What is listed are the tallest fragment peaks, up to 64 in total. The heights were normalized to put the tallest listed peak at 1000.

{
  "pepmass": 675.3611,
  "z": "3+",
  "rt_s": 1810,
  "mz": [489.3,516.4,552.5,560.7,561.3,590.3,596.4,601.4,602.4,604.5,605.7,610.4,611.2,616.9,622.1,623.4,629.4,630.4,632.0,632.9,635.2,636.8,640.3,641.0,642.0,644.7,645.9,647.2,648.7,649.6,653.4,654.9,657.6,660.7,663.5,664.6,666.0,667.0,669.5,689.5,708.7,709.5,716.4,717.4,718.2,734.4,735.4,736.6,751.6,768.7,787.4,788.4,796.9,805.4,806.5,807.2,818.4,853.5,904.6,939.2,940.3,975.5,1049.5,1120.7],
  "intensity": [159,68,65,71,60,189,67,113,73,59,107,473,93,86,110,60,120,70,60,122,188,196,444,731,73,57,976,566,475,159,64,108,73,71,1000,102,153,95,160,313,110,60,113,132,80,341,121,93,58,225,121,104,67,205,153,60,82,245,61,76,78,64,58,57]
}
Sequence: EIEAENHLIAVASGTGLTAK
How sure: firm
Mods: none; Molecular formula: C87H146N24O31; Intensity explained: 44%; Observed mass: 2023.061 Da; Order not fixed by the main ion series: E1-I9, T18-K20
Peak assignments: [(489.3, "y5"), (560.7, "b10 2+"), (590.3, "y6"), (601.4, "y13 2+ or b11-H2O 2+"), (610.4, "b11 2+"), (629.4, "y7-H2O"), (636.8, "b12-H2O 2+"), (645.9, "b12 2+"), (647.2, "y7"), (669.5, "prec-H2O 3+"), (689.5, "b13 2+"), (716.4, "y8-H2O"), (718.2, "b14 2+ or y15-H2O 2+"), (734.4, "y8"), (735.4, "y8 13C"), (787.4, "y9-H2O"), (796.9, "b16 2+"), (805.4, "y9"), (853.5, "b17 2+"), (975.5, "y11"), (1049.5, "b9"), (1120.7, "b10")]

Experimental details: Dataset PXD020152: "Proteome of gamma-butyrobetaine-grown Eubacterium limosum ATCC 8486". The sample originates from Eubacterium limosum. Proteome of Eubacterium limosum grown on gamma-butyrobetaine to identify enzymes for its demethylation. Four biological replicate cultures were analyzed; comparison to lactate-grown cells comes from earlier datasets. Experimental condition: strain: ATCC 8486; genome: CP019962.1; material: cells; treatment: gamma-butyrobetaine as growth substrate; dose: 50 mM; medium: defined anaerobic low salt medium. Proteolytic enzyme: trypsin. The experiment used Orbitrap Fusion as its mass spectrometer. Fragment tolerance: 0.5 m/z.